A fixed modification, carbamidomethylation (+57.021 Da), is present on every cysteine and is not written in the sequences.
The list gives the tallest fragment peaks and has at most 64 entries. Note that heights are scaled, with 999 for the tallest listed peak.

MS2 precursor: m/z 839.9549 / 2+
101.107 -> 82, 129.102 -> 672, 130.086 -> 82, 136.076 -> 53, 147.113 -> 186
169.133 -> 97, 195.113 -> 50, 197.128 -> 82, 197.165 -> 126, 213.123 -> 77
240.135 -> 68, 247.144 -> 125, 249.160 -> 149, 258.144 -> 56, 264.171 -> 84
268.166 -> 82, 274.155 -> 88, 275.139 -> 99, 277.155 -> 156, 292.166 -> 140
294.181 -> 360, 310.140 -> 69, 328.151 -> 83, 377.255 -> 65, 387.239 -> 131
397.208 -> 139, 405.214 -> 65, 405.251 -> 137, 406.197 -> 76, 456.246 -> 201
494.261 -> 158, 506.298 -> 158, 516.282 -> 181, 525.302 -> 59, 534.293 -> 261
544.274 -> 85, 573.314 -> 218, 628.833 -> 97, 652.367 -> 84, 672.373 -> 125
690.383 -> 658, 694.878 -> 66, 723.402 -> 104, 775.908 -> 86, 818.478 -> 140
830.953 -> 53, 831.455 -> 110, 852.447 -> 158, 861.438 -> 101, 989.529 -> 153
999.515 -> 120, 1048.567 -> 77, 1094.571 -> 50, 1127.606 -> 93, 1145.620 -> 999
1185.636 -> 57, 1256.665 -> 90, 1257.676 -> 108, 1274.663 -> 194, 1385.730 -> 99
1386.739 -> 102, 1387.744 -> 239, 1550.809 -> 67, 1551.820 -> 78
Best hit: KYLEPTEKPVAEFK 99%
Modified residues: none | Matched intensity: 84% | Bond coverage: 10 of 13 | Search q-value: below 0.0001
Identified fragments:
ion	m/z
a1	101.107
y1-H2O	129.102
y1-NH3	130.086
Imm-Y	136.076
y1	147.113
int. PV-CO	169.133
int. PV	197.128
int. EK-H2O	240.135
int. EK	258.144
a2	264.171
int. PVA	268.166
b2-H2O	274.155
b2-NH3	275.139
y2-NH3	277.155
b2	292.166
y2	294.181
int. EPT-H2O	310.140
int. EPT	328.151
a3	377.255
b3-H2O	387.239
int. PVAE	397.208
y3-H2O	405.214
b3	405.251
y3-NH3	406.197
int. PTEK	456.246
y4	494.261
a4	506.298
b4-H2O	516.282
b4	534.293
int. PVAEF	544.274
y10++	573.314
y11-H2O++	628.833
int. PTEKPV	652.367
y6-H2O	672.373
y6	690.383
y13++	775.908
y7	818.478
precursor-H2O++	830.953
b7	861.438
b8	989.529
y9	1048.567
y10-H2O	1127.606
y10	1145.620
y11	1274.663
b12	1385.730
b12 M+1	1386.739
y12	1387.744
y13	1550.809
y13 M+1	1551.820

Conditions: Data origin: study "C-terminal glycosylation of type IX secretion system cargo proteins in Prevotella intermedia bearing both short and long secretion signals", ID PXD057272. This one is from Prevotella intermedia ATCC 25611 = DSM 20706. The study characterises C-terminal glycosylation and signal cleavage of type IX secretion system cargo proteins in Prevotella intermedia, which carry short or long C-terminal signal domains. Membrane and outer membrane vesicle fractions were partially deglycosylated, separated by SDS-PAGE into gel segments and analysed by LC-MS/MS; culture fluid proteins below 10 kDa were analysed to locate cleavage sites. Experimental condition: strain: ATCC 25611; medium: brain-heart infusion and tryptic soy broth with hemin, vitamin K and cysteine; time: 24 h growth. The peptides result from digestion with trypsin. Acquisition instrument: Orbitrap Fusion Lumos.